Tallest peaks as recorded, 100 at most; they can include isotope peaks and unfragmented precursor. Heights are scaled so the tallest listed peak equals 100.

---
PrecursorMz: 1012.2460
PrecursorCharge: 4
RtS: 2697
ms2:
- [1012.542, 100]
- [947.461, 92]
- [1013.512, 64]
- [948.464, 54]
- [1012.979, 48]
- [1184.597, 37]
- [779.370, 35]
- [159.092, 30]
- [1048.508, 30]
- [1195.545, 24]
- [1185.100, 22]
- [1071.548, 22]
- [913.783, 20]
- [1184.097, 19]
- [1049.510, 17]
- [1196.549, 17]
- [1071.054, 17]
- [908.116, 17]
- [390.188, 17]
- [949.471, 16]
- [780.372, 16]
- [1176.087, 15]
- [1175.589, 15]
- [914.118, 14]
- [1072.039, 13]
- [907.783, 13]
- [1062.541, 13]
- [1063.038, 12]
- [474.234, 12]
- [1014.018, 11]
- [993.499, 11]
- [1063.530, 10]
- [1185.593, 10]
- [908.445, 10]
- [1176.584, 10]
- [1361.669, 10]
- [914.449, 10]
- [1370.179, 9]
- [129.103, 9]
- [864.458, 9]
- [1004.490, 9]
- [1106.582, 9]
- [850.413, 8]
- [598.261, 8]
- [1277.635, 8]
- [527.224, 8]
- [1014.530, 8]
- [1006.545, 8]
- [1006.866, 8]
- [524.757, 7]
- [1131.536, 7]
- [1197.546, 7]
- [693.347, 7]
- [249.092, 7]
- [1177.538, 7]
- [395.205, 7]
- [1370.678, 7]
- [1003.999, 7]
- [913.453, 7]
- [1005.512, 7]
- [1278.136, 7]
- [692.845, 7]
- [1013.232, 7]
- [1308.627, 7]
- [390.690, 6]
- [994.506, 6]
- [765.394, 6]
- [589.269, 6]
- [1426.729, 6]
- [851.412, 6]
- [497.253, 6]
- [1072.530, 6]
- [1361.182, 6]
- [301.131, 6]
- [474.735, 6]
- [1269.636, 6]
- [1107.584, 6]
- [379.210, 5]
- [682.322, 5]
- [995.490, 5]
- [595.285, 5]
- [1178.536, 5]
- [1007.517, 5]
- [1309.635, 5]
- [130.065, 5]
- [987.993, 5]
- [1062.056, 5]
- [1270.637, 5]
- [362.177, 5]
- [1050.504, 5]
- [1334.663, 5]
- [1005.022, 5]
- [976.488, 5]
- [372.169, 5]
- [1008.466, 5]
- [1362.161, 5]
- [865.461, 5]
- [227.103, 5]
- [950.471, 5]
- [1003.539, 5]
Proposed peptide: QLHESGLVELYDLSAKLEDPEWNALM[Oxidation]TPAPSAEYGR - 0.99
Formula: C179H273N45O60S; Error: +3.3 ppm; Cleavages seen: 18 of 35; Source protein: A-type ATP synthase subunit I (atpI, Q6LYF2); Observed mass: 4044.955 Da
Fragment assignments: 395.205 [y3] | 682.322 [y6] | 779.370 [y7] | 390.188 [y7²⁺] | 850.413 [y8] | 947.461 [y9] | 474.234 [y9²⁺] | 1048.508 [y10] | 524.757 [y10²⁺] | 1195.545 [y11] | 1308.627 [y12] | 379.210 [b3] | 595.285 [b5] | 765.394 [b7] | 864.458 [b8] | 993.499 [b9] | 497.253 [b9²⁺] | 1106.582 [b10] | 1269.636 [b11] | 692.845 [b12²⁺] | 1071.054 [b19²⁺] | 1184.097 [b21²⁺] | 913.453 [b24³⁺] | 1177.538 [y11-H2O] | 589.269 [y11-H2O²⁺] | 362.177 [b3-NH3] | 976.488 [b9-NH3] | 1005.022 [b18-NH3²⁺] | 1062.541 [b19-NH3²⁺] | 1175.589 [b21-NH3²⁺] | 227.103 [int(PE)] | 249.092 [int(M[Oxidation]T)] | 301.131 [int(WN)] | 372.169 [int(WNA)] | 527.224 [int(PEWN)] | 598.261 [int(PEWNA)] | 159.092 [immonium W] | 390.690 [y7²⁺ 13C] | 474.735 [y9²⁺ 13C] | 693.347 [b12²⁺ 13C] | 780.372 [y7 13C] | 851.412 [y8 13C] | 865.461 [b8 13C] | 913.783 [b24³⁺ 13C] | 914.118 [b24³⁺ 13C2] | 914.449 [b24³⁺ 13C3] | 948.464 [y9 13C] | 949.471 [y9 13C2] | 950.471 [y9 13C3] | 994.506 [b9 13C] | 1049.510 [y10 13C] | 1063.038 [b19-NH3²⁺ 13C] | 1071.548 [b19²⁺ 13C] | 1107.584 [b10 13C] | 1176.087 [b21-NH3²⁺ 13C] | 1176.584 [b21-NH3²⁺ 13C2] | 1178.536 [y11-H2O 13C] | 1184.597 [b21²⁺ 13C] | 1185.100 [b21²⁺ 13C2] | 1185.593 [b21²⁺ 13C3] | 1196.549 [y11 13C] | 1197.546 [y11 13C2] | 1270.637 [b11 13C] | 1309.635 [y12 13C]

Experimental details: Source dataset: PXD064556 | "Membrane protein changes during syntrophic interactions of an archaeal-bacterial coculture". The study's record names Nitratidesulfovibrio vulgaris str. Hildenborough and Methanococcus maripaludis S2. Experimental condition: treatment: monoculture; material: whole cells; medium: CCMA medium, anaerobic, 37 °C; time: stationary phase. The protease here was trypsin. Run on Orbitrap Exploris 480, fragmented with HCD.